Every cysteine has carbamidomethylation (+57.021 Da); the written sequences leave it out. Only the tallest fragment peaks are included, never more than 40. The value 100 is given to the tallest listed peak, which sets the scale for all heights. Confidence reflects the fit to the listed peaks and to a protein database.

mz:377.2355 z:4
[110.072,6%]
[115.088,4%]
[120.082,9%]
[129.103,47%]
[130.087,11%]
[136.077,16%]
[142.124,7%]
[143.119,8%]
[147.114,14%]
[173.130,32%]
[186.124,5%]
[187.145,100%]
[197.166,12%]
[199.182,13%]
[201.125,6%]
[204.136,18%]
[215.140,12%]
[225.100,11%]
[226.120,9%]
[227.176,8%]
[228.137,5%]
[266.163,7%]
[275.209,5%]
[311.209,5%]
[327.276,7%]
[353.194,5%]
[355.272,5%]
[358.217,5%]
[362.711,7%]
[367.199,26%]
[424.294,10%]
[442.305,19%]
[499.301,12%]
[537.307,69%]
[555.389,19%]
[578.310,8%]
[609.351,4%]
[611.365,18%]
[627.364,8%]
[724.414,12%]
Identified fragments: y1 +K at 147.114 | y2 +K at 275.209 | y4 +SH at 499.301 | y5 +Q at 627.364 | y6 +P at 724.414 | y6^2 at 362.711 | b2 +SL at 201.125 | b4 +KI at 442.305 | b5 +L at 555.389 | y1-H2O at 129.103 | y1-NH3 at 130.087 | y5-H2O at 609.351 | b3-H2O at 311.209 | b4-H2O at 424.294 | a2 at 173.130 | int SHK at 353.194 | int LKI at 355.272 | int PQSHK at 578.310 | immonium H at 110.072
Ranking:
#1 SLKILLNPQSHKK - 0.99
Calculated mass: 1504.9089 Da
Matched intensity: 39%
Species: Homo sapiens
Observed mass: 1504.913 Da
Order not shown by the fragments: S1-L2, K3-I4, L6-N7, S10-H11

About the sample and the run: Species: Homo sapiens. The protease used was trypsin. Fragmentation type: HCD.